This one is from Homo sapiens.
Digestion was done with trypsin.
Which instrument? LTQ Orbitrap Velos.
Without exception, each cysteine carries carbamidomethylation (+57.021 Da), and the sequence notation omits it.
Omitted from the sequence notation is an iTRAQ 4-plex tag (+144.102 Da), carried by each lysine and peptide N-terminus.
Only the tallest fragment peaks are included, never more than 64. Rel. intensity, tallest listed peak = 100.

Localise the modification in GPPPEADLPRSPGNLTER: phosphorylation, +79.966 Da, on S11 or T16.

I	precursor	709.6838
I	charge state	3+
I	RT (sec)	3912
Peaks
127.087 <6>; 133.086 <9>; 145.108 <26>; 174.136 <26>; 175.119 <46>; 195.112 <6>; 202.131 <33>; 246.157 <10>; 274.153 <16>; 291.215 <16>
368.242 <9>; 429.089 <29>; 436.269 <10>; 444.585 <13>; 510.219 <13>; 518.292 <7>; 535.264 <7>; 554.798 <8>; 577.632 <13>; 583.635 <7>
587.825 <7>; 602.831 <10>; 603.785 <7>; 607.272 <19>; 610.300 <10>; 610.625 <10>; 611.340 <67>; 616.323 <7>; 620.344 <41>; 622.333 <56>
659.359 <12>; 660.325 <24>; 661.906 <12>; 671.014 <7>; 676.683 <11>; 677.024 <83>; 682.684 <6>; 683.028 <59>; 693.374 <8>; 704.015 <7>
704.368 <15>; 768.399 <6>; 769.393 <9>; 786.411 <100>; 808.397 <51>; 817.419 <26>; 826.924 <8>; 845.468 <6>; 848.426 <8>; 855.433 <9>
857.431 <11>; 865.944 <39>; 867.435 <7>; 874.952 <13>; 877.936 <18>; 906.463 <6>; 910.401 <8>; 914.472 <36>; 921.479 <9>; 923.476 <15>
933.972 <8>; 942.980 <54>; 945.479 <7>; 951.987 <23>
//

S11 carries the modification: GPPPEADLPRS[Phospho]PGNLTER. A modification at S11 accounts for y4 at 518.292 and y7 at 786.411, whereas one at T16 does not.

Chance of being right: 0.99
Ion assignments: 175.12 = y1 +R, 518.29 = y4 +LTE, 786.41 = y7 +PGN, 603.79 = y10++ +PRS[Phospho], 660.33 = y11++ +L, 610.30 = y16+++, 202.13 = b1 +G, 622.33 = b5, 693.37 = b6 +A, 808.40 = b7 +D, 921.48 = b8 +L, 587.83 = b10++ +PR, 768.40 = y7-H2O, 855.43 = y8-H3PO4, 554.80 = y10-H3PO4++, 611.34 = y11-H3PO4++, 704.37 = y13-H3PO4++, 817.42 = y15-H3PO4++, 865.94 = y16-H3PO4++, 914.47 = y17-H3PO4++, 174.14 = a1, 368.24 = a3, 677.02 = precursor-H3PO4+++, 704.02 = precursor-NH3+++, 195.11 = int. PP, 510.22 = int. PPEAD, 607.27 = int. PPPEAD, 145.11 = intact tag, 610.63 = y16+++ isotope